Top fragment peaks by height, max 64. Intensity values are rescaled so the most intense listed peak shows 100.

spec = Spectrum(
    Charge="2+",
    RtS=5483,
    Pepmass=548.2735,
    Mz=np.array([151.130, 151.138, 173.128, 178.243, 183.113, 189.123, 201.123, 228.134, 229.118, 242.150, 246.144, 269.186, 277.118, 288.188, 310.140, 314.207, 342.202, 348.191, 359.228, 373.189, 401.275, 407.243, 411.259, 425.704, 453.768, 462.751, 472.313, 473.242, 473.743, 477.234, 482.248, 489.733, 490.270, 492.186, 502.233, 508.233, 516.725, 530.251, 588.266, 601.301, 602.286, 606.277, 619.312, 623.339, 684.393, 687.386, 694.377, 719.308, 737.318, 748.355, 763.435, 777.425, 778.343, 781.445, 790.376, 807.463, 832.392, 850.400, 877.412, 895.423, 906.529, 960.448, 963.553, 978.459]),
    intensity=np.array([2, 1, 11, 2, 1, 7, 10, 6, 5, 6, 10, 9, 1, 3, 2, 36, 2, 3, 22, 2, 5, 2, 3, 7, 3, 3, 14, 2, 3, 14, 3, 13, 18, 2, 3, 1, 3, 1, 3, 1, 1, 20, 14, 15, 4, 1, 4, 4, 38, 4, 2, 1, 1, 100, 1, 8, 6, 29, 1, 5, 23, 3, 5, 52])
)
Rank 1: SLFEEMLQV (confidence 0.99)
PTMs: none | Elemental formula: C49H78N10O16S | Theoretical neutral mass: 1094.5318 Da | Matched intensity: 51% | Bond coverage: 7 of 8 | From protein: Signal recognition particle subunit SRP54 (SRP54, P61011) | Position in protein: 200-208 | Protein's organism: Homo sapiens | Residues whose order the peaks leave open: S1-L2
Fragment assignments: 246.144 y2 | 359.228 y3 | 490.270 y4 | 619.312 y5 | 748.355 y6 | 895.423 y7 | 201.123 b2 | 348.191 b3 | 477.234 b4 | 606.277 b5 | 737.318 b6 | 850.400 b7 | 978.459 b8 | 228.134 y2-H2O | 229.118 y2-NH3 | 342.202 y3-NH3 | 473.242 y4-NH3 | 601.301 y5-H2O | 602.286 y5-NH3 | 877.412 y7-H2O | 183.113 b2-H2O | 588.266 b5-H2O | 719.308 b6-H2O | 832.392 b7-H2O | 960.448 b8-H2O | 173.128 a2 | 242.150 internal-LQ | 277.118 internal-FE | 373.189 internal-MLQ | 502.233 internal-EMLQ
Probable second peptide in the scan: SLLPPDALVGL/2 at m/z 547.83, with 189.123 y2 | 314.207 b3 | 401.275 y4 | 411.259 b4 | 472.313 y5 | 623.339 b6 | 684.393 y7 | 694.377 b7 | 781.445 y8 | 807.463 b8 | 906.529 b9 | 963.553 b10

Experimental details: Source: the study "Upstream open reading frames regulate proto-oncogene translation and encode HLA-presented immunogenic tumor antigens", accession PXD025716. Material from Homo sapiens was analysed. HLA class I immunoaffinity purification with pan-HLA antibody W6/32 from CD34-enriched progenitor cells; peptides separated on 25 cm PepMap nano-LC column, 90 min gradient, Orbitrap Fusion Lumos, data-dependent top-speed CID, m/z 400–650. Conditions of this sample: material: CD34-enriched hematopoietic progenitor cells from mobilized blood; clinical group: benign (no hematological malignancy); extract: HLA class I peptides (W6/32 immunoaffinity); method: nano-LC-MS/MS, Orbitrap Fusion Lumos, CID, positive. A protease was not used on the sample before the peptides were measured. The method of fragmentation was CID.